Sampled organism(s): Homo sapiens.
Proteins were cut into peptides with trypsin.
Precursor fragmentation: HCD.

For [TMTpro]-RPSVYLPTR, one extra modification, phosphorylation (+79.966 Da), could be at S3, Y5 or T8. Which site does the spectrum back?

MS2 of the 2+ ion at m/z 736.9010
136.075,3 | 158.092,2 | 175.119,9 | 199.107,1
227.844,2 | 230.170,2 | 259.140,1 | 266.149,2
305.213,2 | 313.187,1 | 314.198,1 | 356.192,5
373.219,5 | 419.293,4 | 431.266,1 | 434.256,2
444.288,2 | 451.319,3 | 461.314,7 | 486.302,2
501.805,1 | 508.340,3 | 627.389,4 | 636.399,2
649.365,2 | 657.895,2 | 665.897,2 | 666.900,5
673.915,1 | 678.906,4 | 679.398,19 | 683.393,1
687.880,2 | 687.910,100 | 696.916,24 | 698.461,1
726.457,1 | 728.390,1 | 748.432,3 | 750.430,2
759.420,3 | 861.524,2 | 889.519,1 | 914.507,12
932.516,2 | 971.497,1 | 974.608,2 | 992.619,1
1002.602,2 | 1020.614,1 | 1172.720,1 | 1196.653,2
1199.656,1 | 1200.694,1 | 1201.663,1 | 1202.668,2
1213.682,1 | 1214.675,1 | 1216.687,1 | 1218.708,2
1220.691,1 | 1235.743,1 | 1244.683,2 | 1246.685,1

Placement on S3 fits y5 at 649.365 and y6 at 748.432; placement on Y5 does not. Placement on S3 fits y3 at 373.219, y5 at 649.365 and y6 at 748.432; placement on T8 does not. The location is S3: [TMTpro]-RPS[Phospho]VYLPTR.

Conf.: 0.99
Annotated peaks: {"136.075": "immonium Y", "158.092": "y1-NH3", "175.119": "y1", "199.107": "internal PT", "259.140": "y2-NH3", "305.213": "intact tag", "356.192": "y3-NH3", "373.219": "y3", "461.314": "b1", "486.302": "y4", "501.805": "b6-H3PO4 2+", "627.389": "b3-H3PO4", "649.365": "y5", "687.910": "precursor-H3PO4 2+", "726.457": "b4-H3PO4", "728.390": "precursor-NH3 2+", "748.432": "y6", "889.519": "b5-H3PO4", "914.507": "y8-H3PO4", "1002.602": "b6-H3PO4", "1200.694": "b8-H3PO4"}